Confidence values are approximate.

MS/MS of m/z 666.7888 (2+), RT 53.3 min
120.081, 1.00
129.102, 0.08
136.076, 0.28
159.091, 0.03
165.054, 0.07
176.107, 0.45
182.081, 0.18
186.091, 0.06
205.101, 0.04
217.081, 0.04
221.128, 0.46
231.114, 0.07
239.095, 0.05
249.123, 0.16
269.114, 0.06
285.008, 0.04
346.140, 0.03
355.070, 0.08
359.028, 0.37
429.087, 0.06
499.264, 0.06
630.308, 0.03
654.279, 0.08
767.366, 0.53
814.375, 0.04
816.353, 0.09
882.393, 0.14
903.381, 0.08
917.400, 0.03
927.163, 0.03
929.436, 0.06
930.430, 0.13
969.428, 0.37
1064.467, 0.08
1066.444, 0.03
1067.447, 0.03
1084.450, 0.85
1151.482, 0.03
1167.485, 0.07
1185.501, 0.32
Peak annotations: 182.08 y1 +Y, 269.11 y2 +S, 654.28 y5 +RND, 767.37 y6 +L, 882.39 y7 +D, 969.43 y8 +S, 1084.45 y9 +D, 1185.50 y10 +T, 249.12 b2 +FT, 1064.47 b9, 1151.48 b10 +S, 1066.44 y9-H2O, 1167.49 y10-H2O, 231.11 b2-H2O, 346.14 b3-H2O, 221.13 a2, 217.08 int(TD), 499.26 int(DLRN), 120.08 imm. F, 136.08 imm. Y, 1067.45 y9-H2O M+1
Possible sequences: {"FTDSDLRNDSY": "confident"}
Modifications: none; Formula: C56H81N15O23; Calculated monoisotopic mass: 1331.5630 Da; Precursor mass error: +0.1 ppm; Explained intensity: 73%; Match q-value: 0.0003; Organism: Homo sapiens; Precursor neutral mass: 1331.563 Da; Order not fixed by the main ion series: R7-D9

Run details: The sample under study is from Homo sapiens. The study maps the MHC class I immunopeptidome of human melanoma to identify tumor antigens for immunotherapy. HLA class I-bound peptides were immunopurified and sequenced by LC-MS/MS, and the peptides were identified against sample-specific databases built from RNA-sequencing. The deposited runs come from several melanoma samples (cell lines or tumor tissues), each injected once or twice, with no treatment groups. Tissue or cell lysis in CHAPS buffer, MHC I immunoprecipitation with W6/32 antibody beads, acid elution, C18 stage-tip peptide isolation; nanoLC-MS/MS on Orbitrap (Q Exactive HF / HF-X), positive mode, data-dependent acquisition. Sample conditions: extract: MHC class I immunoprecipitated peptides. No protease was used to prepare these peptides.